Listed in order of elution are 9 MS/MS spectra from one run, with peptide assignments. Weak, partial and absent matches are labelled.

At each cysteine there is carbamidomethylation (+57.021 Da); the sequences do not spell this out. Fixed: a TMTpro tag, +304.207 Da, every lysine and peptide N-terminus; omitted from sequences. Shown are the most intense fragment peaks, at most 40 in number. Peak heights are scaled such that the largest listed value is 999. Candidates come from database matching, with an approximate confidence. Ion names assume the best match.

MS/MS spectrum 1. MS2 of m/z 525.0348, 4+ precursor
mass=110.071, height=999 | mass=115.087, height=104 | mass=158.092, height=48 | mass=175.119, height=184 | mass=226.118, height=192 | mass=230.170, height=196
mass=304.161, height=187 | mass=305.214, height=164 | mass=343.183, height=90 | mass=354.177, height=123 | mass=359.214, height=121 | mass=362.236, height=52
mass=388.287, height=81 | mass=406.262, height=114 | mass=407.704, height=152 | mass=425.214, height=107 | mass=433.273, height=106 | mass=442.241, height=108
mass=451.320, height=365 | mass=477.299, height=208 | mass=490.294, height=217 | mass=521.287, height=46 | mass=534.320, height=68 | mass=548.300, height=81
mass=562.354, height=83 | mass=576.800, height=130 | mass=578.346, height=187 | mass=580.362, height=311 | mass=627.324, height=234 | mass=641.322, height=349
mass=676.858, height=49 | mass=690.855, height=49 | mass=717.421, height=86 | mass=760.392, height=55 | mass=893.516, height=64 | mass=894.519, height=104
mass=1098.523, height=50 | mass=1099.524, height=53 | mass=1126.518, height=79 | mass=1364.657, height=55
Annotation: y1+ = 451.320, y2+ = 580.362, y3+ = 717.421, y3++ = 359.214, y10++ = 760.392, b1+ = 406.262, b2+ = 477.299, b3+ = 578.346, y2-H2O+ = 562.354, internal-PQ = 226.118, internal-PQQ = 354.177, internal-PQQA = 425.214, immonium H = 110.071, whole tag = 305.214
Leading candidate: TATPQQAQEVHEK, carrying a sodium ion in place of a proton (+21.982 Da) at an undetermined site
Confidence: fairly high, 90%
Measured neutral mass: 2096.110 Da

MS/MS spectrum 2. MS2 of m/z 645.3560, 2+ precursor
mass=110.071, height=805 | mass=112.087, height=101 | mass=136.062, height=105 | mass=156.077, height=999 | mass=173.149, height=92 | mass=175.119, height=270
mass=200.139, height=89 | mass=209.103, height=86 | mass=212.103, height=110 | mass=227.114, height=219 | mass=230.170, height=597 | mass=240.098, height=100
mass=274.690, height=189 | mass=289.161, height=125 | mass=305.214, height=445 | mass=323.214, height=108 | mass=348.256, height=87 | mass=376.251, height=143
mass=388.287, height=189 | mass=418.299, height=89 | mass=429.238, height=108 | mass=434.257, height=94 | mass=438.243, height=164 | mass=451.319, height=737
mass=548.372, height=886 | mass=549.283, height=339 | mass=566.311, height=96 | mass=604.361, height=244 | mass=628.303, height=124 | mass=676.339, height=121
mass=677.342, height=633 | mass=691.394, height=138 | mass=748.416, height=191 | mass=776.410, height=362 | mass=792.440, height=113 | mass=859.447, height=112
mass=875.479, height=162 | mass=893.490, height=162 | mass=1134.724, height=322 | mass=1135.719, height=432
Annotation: y1+ = 156.077, y2+ = 227.114, b1+ = 376.251, b3+ = 604.361, b4+ = 691.394, b5+ = 792.440, b6+ = 893.490, y2-H2O+ = 209.103, b6-H2O+ = 875.479, a1+ = 348.256, immonium H = 110.071, whole tag = 305.214
Leading candidate: ALDSTTVAAH
Confidence: high, 99%
Measured neutral mass: 1288.697 Da | Peptide ends: one end was not made by the enzyme

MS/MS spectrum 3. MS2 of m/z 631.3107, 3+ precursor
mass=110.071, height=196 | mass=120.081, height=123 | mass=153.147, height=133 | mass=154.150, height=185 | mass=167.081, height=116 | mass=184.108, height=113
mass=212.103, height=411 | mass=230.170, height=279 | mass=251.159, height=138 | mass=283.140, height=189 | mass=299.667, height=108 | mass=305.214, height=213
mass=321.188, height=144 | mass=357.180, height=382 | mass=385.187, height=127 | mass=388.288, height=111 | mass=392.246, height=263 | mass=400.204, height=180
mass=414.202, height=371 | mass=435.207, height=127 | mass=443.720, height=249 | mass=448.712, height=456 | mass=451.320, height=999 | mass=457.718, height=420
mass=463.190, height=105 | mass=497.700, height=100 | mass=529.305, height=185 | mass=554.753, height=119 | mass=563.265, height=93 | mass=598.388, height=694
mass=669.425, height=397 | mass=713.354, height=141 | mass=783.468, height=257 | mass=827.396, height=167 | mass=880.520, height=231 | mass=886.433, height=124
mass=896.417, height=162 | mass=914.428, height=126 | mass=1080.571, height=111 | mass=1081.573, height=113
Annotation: y1+ = 451.320, y2+ = 598.388, y3+ = 669.425, y4+ = 783.468, y5+ = 880.520, b1+ = 392.246, b2+ = 529.305, b5++ = 463.190, b3-H3PO4++ = 299.667, b4-H3PO4+ = 713.354, b4-H3PO4++ = 357.180, b5-H3PO4+ = 827.396, b5-H3PO4++ = 414.202, b6-H3PO4+ = 914.428, b6-H3PO4++ = 457.718, b6-H2O++ = 497.700, b8-H3PO4++ = 563.265, internal-PN-CO = 184.108, internal-PN = 212.103, internal-PNA = 283.140, immonium H = 110.071, immonium F = 120.081, whole tag = 305.214
Leading candidate: SHS[+79.9663]DNSPNAFK
Confidence: high, 99%
Measured neutral mass: 1890.910 Da

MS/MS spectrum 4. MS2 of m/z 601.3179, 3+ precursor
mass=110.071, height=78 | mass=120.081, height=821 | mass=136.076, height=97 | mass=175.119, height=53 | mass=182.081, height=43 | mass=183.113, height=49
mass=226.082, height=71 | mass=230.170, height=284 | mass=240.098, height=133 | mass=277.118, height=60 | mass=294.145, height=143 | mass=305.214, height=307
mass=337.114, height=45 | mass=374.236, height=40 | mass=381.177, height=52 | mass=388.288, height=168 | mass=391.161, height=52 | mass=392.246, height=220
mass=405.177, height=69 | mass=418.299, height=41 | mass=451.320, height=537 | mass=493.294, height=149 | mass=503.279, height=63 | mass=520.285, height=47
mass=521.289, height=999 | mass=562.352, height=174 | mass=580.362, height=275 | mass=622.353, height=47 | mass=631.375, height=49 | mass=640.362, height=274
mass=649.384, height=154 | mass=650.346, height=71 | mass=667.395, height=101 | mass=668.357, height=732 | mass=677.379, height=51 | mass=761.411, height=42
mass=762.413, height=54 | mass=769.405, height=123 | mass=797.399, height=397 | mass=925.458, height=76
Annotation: y1+ = 451.320, y2+ = 580.362, y3+ = 667.395, y6++ = 503.279, b1+ = 392.246, b2+ = 521.289, b3+ = 668.357, b4+ = 797.399, b5+ = 925.458, y2-H2O+ = 562.352, y3-H2O+ = 649.384, b3-H2O+ = 650.346, a2+ = 493.294, a3+ = 640.362, a4+ = 769.405, internal-QN[-17.0265] = 226.082, internal-EF = 277.118, internal-FEQ = 405.177, immonium F = 120.081, whole tag = 305.214
Leading candidate: SEFEQN[-17.0265]LSEK
Confidence: medium, 70%
Measured neutral mass: 1800.932 Da

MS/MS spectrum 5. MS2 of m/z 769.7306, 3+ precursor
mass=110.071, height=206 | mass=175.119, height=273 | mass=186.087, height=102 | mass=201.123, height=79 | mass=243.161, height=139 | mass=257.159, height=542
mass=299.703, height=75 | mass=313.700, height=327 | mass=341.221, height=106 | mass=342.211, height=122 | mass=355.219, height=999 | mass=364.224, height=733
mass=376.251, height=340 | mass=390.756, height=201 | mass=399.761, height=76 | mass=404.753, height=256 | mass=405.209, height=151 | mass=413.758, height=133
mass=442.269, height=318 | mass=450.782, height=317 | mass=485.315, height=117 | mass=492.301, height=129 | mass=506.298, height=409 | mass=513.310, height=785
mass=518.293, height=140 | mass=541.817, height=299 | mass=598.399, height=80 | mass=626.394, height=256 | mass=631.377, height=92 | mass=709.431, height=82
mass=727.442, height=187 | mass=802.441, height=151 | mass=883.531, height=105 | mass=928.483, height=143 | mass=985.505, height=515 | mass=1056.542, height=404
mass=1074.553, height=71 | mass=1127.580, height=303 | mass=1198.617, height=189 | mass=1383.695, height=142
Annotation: y1+ = 175.119, y3+ = 405.209, y4+ = 518.293, y5+ = 631.377, y7+ = 802.441, b1+ = 376.251, b2+ = 513.310, b2++ = 257.159, b3+ = 626.394, b3++ = 313.700, b4+ = 727.442, b4++ = 364.224, b5++ = 413.758, b6+ = 883.531, b6++ = 442.269, b7++ = 506.298, b8++ = 541.817, y9-H3PO4+ = 928.483, y10-H3PO4+ = 985.505, y11-H3PO4+ = 1056.542, y12-H3PO4+ = 1127.580, y13-H3PO4+ = 1198.617, y15-H3PO4+ = 1383.695, b4-H2O+ = 709.431, b4-H2O++ = 355.219, b5-H2O++ = 404.753, a2+ = 485.315, a3+ = 598.399, internal-GQ = 186.087, internal-TV = 201.123, immonium H = 110.071
Leading candidate: AHLTVGQAAAGGS[+79.9663]GNLLTER
Confidence: high, 98%
Measured neutral mass: 2306.170 Da

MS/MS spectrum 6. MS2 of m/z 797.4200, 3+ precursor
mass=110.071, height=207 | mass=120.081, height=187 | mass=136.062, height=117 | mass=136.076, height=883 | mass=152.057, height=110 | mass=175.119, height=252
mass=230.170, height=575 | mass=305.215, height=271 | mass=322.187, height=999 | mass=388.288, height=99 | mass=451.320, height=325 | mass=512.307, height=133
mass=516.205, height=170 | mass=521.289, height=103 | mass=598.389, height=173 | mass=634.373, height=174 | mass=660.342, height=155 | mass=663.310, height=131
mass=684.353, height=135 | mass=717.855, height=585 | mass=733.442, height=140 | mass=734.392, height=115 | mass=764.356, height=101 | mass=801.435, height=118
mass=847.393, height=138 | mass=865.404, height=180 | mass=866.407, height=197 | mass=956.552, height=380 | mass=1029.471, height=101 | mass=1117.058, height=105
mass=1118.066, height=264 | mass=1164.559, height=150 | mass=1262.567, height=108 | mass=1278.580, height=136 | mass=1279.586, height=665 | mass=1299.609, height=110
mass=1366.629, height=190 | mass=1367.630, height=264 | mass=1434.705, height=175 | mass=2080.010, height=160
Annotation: y1+ = 451.320, y2+ = 598.389, y5+ = 956.552, b2+ = 521.289, b3+ = 634.373, b4+ = 733.442, b9++ = 660.342, b10+ = 1434.705, b10++ = 717.855, internal-DRED = 516.205, immonium F = 120.081, whole tag = 305.215
Leading candidate: SELVADREDDPNFFK
Confidence: high, 99%
Measured neutral mass: 2389.238 Da | Peptide ends: one end was not made by the enzyme

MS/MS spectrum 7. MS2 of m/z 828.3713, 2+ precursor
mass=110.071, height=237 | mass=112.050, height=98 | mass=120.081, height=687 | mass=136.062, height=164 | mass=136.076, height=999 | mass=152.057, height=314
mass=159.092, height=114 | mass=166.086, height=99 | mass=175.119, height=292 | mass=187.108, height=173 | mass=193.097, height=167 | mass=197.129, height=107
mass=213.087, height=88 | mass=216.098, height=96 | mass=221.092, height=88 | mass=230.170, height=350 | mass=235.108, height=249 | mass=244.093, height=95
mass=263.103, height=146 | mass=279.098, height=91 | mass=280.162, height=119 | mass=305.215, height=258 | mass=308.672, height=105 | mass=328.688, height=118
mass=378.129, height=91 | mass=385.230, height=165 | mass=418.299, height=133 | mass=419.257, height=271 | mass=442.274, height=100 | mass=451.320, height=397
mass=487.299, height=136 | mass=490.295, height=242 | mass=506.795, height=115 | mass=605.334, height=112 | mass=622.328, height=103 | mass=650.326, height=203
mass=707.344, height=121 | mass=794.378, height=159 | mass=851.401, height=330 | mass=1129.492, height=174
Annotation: y1+ = 166.086, b1+ = 419.257, b2+ = 490.295, b3+ = 650.326, b4+ = 707.344, b5+ = 794.378, b6+ = 851.401, b8+ = 1129.492, a3+ = 622.328, internal-GY-CO = 193.097, internal-GY = 221.092, internal-DF-CO = 235.108, internal-DF = 263.103, internal-YD = 279.098, internal-DFD = 378.129, immonium F = 120.081, immonium Y = 136.076, whole tag = 305.215
Leading candidate: NACGSGYDFDVF
Confidence: high, 99%
Measured neutral mass: 1654.728 Da | Peptide ends: one end was not made by the enzyme

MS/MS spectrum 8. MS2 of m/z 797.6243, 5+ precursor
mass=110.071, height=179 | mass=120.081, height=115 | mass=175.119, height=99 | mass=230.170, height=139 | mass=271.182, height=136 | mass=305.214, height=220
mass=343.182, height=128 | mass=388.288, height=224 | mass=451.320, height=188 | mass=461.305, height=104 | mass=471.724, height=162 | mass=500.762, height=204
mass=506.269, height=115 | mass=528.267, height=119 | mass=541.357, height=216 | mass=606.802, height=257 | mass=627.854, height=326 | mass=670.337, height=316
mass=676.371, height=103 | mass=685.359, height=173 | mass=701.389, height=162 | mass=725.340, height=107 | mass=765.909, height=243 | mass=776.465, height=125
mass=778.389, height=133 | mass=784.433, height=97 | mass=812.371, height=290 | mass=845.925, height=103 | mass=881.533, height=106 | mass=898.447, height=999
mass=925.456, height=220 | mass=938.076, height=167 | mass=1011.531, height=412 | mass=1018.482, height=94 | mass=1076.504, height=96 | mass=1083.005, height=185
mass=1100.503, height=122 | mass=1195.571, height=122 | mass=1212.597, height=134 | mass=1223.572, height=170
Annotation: y1+ = 175.119, y4+ = 541.357, y4++ = 271.182, y8++ = 500.762, y10+ = 1212.597, y10++ = 606.802, y13++ = 778.389, y19++ = 1100.503, b3+ = 670.337, b5+ = 898.447, b6+ = 1011.531, y10-NH3+ = 1195.571, whole tag = 305.214
Leading candidate: YSDIDIILLKGDVEEDETIPDSEQDIRPR via the M+2 peak
Confidence: fairly high, 90%
Measured neutral mass: 3983.085 Da (M+2 peak)

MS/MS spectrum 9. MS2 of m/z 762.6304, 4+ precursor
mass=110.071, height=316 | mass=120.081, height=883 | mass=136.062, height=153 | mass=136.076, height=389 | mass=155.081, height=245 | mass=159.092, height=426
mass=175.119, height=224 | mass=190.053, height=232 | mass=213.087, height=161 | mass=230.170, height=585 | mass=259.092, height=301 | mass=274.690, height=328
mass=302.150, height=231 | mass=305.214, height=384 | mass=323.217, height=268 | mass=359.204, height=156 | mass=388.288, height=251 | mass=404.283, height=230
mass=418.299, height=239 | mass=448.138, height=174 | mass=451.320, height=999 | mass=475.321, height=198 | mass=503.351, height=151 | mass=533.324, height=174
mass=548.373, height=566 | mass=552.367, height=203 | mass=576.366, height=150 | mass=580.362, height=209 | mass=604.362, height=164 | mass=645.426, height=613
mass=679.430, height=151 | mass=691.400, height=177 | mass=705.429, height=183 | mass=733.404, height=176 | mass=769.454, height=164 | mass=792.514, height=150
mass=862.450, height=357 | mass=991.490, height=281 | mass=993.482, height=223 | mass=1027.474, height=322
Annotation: y1+ = 175.119, y9+ = 1027.474, b2+ = 475.321, b3+ = 604.362, b4+ = 733.404, b5+ = 862.450, b6+ = 991.490, a3+ = 576.366, internal-PGF = 302.150, immonium H = 110.071, immonium F = 120.081, whole tag = 305.214
Leading candidate: GIEEEEILPGFILCDPSNLCHSGR via the M+1 peak
Confidence: fairly high, 85%
Measured neutral mass: 3046.492 Da (M+1 peak)

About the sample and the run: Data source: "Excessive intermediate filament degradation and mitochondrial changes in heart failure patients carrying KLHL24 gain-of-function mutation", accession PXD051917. Organism: Homo sapiens. The proteins underwent trypsin digestion. Instrument and fragmentation method: Orbitrap Exploris 480, HCD.